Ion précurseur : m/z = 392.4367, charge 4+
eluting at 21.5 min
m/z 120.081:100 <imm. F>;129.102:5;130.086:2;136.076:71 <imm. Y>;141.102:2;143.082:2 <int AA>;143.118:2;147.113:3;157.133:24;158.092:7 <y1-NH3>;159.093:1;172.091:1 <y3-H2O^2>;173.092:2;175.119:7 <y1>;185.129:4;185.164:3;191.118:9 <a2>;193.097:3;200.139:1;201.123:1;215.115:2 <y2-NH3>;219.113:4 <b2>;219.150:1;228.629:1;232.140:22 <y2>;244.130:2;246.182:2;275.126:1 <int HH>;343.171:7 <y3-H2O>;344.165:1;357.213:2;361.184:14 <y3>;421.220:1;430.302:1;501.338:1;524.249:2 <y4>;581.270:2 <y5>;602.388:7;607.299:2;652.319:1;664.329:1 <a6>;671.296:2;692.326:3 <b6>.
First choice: FAAQHHFFGYEGR (99%)
Modified residues: none
Chemical formula: C74H95N21O18
Intensity explained: 76%
Bonds covered: 7 of 12
Observed mass: 1565.718 Da

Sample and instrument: Protein digestion was performed with trypsin. Fragment spectra were generated by HCD and measured on Q Exactive HF.